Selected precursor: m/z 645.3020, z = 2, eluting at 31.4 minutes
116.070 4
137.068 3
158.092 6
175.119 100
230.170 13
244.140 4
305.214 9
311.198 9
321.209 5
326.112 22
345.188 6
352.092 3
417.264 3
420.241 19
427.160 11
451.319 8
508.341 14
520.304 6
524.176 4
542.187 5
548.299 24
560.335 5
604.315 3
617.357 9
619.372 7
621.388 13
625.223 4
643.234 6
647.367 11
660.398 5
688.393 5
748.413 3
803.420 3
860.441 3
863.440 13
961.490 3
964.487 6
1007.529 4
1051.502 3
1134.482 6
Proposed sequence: (tmtpro)-DQVTDTC(triox)R - 90%
Modifications: a TMTpro tag on the N-terminus and trioxidation on C7 | Calculated mass: 1288.5890 Da | Precursor mass error: +0.4 ppm | Intensity explained: 66% | Cleavages seen: 7 of 7 | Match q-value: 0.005 | From protein: Carbohydrate sulfotransferase 11 (Chst11, Q9JME2) | Residues: 83-90 | Taxon: Mus musculus | Precursor neutral mass: 1288.589 Da
Fragment assignments:
m/z 175.119: y1
m/z 326.112: y2
m/z 427.160: y3
m/z 542.187: y4
m/z 643.234: y5
m/z 420.241: b1
m/z 548.299: b2
m/z 647.367: b3
m/z 748.413: b4
m/z 863.440: b5
m/z 964.487: b6
m/z 158.092: y1-17
m/z 524.176: y4-18
m/z 625.223: y5-18
m/z 520.304: a2
m/z 619.372: a3
m/z 305.214: tag ion

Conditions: Sample from Mus musculus. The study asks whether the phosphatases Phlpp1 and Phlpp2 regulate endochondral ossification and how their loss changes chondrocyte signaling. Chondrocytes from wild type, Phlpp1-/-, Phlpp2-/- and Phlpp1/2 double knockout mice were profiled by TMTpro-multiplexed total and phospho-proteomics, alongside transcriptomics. Recorded for this sample: material: chondrocytes; extract: total protein (unenriched); fraction: 05. Proteins were digested with trypsin. The experiment used Orbitrap Fusion Lumos as its mass spectrometer.